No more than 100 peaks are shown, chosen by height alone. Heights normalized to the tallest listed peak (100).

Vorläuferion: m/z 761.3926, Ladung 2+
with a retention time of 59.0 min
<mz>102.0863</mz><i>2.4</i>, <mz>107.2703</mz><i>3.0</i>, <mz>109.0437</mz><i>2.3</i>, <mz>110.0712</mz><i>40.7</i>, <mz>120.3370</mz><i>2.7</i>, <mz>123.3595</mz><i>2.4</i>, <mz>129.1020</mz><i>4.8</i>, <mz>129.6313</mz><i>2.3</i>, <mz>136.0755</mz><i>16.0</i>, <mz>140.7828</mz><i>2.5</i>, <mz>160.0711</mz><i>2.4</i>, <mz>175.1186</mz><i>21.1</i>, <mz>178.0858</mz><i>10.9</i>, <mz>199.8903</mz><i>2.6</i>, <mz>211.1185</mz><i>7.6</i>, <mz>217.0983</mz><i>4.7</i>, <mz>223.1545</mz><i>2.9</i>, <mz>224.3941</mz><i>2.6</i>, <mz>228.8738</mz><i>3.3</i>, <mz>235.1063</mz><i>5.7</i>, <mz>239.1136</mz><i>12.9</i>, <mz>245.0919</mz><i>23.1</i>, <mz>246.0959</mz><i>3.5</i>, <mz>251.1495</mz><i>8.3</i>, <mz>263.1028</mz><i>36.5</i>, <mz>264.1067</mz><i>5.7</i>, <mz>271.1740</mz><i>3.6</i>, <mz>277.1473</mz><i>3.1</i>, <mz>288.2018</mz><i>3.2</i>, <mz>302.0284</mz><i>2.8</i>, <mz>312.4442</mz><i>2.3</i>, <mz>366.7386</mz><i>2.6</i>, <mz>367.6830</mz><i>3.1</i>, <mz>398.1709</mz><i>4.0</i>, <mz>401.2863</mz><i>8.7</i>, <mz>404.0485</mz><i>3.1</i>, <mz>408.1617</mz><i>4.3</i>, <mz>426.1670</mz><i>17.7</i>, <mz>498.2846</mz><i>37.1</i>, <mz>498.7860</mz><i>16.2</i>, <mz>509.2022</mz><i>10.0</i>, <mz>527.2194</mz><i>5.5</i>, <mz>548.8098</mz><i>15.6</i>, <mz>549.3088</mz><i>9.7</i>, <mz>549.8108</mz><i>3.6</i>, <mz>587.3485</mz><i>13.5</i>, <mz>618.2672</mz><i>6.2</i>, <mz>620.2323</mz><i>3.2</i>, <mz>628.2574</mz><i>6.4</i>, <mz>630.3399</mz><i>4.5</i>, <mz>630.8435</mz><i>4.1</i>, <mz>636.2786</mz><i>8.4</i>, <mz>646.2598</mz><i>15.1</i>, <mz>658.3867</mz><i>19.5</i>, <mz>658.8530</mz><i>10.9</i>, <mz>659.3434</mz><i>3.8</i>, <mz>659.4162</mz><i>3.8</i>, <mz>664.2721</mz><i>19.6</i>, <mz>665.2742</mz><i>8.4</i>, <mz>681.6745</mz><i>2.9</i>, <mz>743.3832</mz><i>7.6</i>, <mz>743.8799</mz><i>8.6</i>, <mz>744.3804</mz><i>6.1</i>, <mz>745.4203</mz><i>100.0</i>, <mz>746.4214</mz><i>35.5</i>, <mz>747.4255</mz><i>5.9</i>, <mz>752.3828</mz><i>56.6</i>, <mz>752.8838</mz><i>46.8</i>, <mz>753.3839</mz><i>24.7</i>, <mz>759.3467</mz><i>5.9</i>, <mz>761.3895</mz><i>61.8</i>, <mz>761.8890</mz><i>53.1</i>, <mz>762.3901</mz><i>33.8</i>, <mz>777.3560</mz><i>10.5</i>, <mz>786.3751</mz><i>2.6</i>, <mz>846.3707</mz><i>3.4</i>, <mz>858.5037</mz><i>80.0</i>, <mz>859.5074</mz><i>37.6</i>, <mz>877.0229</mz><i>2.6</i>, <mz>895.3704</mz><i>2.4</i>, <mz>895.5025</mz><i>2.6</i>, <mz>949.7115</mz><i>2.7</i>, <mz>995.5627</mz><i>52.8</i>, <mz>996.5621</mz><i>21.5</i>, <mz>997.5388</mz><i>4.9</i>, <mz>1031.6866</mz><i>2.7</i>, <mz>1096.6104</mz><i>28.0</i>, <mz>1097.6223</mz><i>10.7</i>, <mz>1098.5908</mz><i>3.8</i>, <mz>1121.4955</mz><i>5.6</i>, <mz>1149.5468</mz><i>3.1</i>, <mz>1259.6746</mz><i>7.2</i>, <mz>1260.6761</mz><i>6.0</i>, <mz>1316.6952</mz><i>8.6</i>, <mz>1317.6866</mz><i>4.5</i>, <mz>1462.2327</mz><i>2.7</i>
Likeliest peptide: (+42.01)-YGYTHLSAGELLR, probability 90%
Mods: acetylation on the N-terminus; Molecular formula: C69H104N18O21; Precursor mass error: +5.5 ppm; Explained intensity: 88%; Cleavages seen: 11 of 12; Taxon: Homo sapiens; Neutral mass: 1520.771 Da
Labelled peaks: 175.1186 = y1, 288.2018 = y2, 401.2863 = y3, 587.3485 = y5, 658.3867 = y6, 745.4203 = y7, 858.5037 = y8, 995.5627 = y9, 498.2846 = y9++, 1096.6104 = y10, 548.8098 = y10++, 1259.6746 = y11, 630.3399 = y11++, 1316.6952 = y12, 658.8530 = y12++, 263.1028 = b2, 426.1670 = b3, 664.2721 = b5, 777.3560 = b6, 1121.4955 = b10, 271.1740 = y2-NH3, 245.0919 = b2-H2O, 509.2022 = b4-H2O, 646.2598 = b5-H2O, 759.3467 = b6-H2O, 846.3707 = b7-H2O, 178.0858 = a1, 235.1063 = a2, 398.1709 = a3, 636.2786 = a5, 752.3828 = parent-H2O++, 761.3895 = parent++, 211.1185 = int TH-CO, 223.1545 = int HL-CO, 239.1136 = int TH, 251.1495 = int HL, 110.0712 = Imm-H, 136.0755 = Imm-Y, 246.0959 = b2-H2O iso1, 264.1067 = b2 iso1, 498.7860 = y9++ iso1, 549.3088 = y10++ iso1, 549.8108 = y10++ iso2, 630.8435 = y11++ iso1, 665.2742 = b5 iso1, 746.4214 = y7 iso1, 747.4255 = y7 iso2, 752.8838 = parent-H2O++ iso1, 753.3839 = parent-H2O++ iso2, 761.8890 = parent++ iso1, 762.3901 = parent++ iso2, 859.5074 = y8 iso1, 996.5621 = y9 iso1, 1097.6223 = y10 iso1, 1260.6761 = y11 iso1

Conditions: Sample origin: Homo sapiens. Protease: trypsin. Method used for fragmentation: HCD.